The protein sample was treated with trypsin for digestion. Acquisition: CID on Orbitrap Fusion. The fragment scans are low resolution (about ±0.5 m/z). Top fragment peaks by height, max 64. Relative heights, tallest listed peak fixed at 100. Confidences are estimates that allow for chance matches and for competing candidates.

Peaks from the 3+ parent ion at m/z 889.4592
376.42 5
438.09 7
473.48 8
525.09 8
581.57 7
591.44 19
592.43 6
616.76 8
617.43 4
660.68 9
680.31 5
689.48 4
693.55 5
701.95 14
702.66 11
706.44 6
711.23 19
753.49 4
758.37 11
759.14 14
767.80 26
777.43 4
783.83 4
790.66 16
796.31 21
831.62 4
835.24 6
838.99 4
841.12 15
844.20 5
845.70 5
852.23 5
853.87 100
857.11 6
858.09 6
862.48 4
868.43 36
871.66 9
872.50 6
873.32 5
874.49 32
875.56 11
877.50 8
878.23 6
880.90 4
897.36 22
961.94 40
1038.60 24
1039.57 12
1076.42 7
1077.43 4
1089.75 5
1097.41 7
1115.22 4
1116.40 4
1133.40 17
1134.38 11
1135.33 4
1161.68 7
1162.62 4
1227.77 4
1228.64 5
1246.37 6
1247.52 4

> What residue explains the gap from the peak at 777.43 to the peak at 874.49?
Taking the difference yields 97.06, in agreement with proline (P), residue mass 97.05.

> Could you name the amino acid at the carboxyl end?
Glutamine, symbol Q.

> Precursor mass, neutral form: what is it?
Computed: 2665.356 Da. Method: (m/z − 1.00728) × 3.

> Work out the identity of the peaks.
473.48 → a2
591.44 → y3
592.43 → y3 isotope
660.68 → b10^2+
701.95 → b11-18^2+
706.44 → y4
711.23 → b11^2+
753.49 → y13^2+
758.37 → b12-18^2+
767.80 → b12^2+
777.43 → y5
796.31 → b13^2+
841.12 → b20^3+
853.87 → b14^2+
874.49 → y6
875.56 → y6 isotope
897.36 → b15^2+
961.94 → y7
1038.60 → b18^2+
1076.42 → y8
1077.43 → y8 isotope
1133.40 → y9
1134.38 → y9 isotope

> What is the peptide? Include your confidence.
[TMT6plex]-DRPSFSEIASTLGDSPADSK[TMT6plex]Q
Posterior probability: 0.99

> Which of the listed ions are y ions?
y3, y4, y5, y6, y7, y8, y9 and y13.

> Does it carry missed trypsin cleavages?
1 found, after K20.

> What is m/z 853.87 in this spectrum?
At m/z 853.87 the ion is b14^2+, which denotes the first 14 residues (DRPSFSEIASTLGD), charge 2+.